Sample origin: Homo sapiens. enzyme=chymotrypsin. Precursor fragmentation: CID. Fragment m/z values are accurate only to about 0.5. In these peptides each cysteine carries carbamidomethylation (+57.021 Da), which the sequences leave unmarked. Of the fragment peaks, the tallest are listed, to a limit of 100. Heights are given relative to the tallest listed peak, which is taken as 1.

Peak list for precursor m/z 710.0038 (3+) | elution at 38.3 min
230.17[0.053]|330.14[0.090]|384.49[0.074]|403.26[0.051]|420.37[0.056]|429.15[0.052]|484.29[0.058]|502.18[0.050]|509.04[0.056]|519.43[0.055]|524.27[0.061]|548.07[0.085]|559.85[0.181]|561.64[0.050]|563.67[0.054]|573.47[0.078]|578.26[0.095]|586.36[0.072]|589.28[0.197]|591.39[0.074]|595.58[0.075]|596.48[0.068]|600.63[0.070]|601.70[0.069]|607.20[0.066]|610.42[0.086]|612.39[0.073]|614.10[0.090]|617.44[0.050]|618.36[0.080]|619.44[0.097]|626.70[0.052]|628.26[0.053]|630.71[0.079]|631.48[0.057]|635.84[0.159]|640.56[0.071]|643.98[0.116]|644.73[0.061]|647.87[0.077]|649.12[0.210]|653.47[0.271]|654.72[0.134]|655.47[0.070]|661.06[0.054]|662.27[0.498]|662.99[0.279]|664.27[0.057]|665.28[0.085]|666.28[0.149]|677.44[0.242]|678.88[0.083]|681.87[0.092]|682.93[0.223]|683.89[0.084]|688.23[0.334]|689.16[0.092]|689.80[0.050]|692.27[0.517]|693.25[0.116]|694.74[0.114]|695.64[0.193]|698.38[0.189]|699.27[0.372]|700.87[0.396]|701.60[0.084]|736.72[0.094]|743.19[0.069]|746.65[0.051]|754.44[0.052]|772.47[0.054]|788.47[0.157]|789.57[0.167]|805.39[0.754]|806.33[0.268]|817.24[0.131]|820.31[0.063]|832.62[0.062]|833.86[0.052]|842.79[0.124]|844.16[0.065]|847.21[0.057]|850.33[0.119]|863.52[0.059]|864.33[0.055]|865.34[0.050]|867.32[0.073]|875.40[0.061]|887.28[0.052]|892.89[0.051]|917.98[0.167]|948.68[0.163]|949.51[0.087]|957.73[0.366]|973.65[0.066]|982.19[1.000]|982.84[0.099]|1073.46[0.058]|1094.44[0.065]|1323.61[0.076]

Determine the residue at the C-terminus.
Phenylalanine, written F.

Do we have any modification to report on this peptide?
No, none.

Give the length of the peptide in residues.
Residue count: 18.

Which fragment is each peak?
y6	805.39
y10 2+	617.44
y12 2+ +HT	736.72
y14 2+ +EV	850.33
y16 2+ +DV	957.73
b3 +VDD	330.14
b4 +V	429.15
b10	1094.44
b10 2+	548.07
b12 +TQ	1323.61
b12 2+	662.27
b16 2+	917.98
b17 2+ +Q	982.19
b11-H2O 2+	589.28
b12-H2O 2+	653.47
y6 M+1	806.33

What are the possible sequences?
VDDVEVHTAQTQPREEQF [high]

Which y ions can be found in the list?
y6, y10, y12, y14 and y16.

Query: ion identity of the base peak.
m/z: 982.19 | Ion: b17 2+ | Description: the first 17 residues (VDDVEVHTAQTQPREEQ), charge 2+